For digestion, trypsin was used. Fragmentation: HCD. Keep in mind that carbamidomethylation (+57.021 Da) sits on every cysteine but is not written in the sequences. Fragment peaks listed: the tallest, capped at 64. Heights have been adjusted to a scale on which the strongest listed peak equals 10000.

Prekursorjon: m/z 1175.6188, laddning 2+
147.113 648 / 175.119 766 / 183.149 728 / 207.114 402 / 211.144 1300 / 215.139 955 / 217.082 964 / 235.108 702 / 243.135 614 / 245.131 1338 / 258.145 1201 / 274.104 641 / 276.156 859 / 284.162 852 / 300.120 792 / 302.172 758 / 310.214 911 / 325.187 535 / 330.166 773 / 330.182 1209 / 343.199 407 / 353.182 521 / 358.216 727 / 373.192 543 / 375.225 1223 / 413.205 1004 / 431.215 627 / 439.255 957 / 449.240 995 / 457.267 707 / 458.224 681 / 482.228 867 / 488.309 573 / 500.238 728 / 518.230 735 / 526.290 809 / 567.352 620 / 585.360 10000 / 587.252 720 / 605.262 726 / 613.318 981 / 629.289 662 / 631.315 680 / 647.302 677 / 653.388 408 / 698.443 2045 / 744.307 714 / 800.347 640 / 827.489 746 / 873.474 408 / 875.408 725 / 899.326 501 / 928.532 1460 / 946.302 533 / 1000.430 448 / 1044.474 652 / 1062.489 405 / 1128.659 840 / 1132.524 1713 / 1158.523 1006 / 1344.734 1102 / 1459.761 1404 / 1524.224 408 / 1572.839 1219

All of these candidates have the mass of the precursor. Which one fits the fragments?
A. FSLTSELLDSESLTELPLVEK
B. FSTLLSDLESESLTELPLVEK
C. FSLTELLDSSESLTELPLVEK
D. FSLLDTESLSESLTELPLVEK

The answer is FSLTSELLDSESLTELPLVEK, option A.

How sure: 0.99
Ion assignments: 147.113 (y1) | 183.149 (int. LP-28) | 207.114 (a2) | 211.144 (int. LP) | 215.139 (int. LT) | 217.082 (int. SE) | 235.108 (b2) | 243.135 (int. EL) | 258.145 (y2-18) | 276.156 (y2) | 284.162 (int. SLT-18) | 302.172 (int. SLT) | 310.214 (int. PLV) | 330.166 (int. SEL) | 330.182 (b3-18) | 375.225 (y3) | 431.215 (int. LTSE) | 439.255 (int. PLVE) | 449.240 (b4) | 457.267 (int. LTEL) | 488.309 (y4) | 567.352 (y5-18) | 585.360 (y5) | 647.302 (b6-18) | 698.443 (y6) | 827.489 (y7) | 873.474 (b8-18) | 928.532 (y8) | 1128.659 (y10) | 1344.734 (y12) | 1459.761 (y13) | 1572.839 (y14)